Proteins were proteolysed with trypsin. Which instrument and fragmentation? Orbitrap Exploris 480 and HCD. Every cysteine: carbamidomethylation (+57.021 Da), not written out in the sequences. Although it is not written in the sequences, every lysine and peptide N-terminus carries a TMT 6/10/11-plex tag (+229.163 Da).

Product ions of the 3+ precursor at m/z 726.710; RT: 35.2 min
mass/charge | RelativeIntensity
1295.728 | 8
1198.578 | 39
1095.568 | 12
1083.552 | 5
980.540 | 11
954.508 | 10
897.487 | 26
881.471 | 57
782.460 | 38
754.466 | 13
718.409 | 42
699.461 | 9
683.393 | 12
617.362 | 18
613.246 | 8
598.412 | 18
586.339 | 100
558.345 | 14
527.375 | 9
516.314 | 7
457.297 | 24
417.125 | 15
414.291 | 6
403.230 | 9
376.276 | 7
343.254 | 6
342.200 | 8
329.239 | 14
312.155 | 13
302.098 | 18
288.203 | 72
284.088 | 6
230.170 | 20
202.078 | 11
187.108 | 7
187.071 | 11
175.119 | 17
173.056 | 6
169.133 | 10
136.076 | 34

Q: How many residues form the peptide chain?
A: 17 residues long.

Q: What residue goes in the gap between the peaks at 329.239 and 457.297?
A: With a residue mass of 128.059, glutamine (Q) matches the gap of 128.058.

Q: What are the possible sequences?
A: VQEPVDGEDVYTTLDLR
Est. probability: 99%

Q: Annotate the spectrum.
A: 136.08 Y immonium; 173.06 internal DG; 175.12 y1; 187.07 internal GE; 230.17 tag ion; 284.09 internal DGE-H2O; 288.20 y2; 302.10 internal DGE; 312.16 internal PVD; 329.24 b1; 342.20 internal LDL; 403.23 y3; 417.13 internal DGED; 457.30 b2; 516.31 y4; 558.35 a3; 586.34 b3; 613.25 internal PVDGED; 617.36 y5; 683.39 b4; 718.41 y6; 754.47 a5; 782.46 b5; 881.47 y7; 897.49 b6; 954.51 b7; 980.54 y8; 1083.55 b8; 1095.57 y9; 1198.58 b9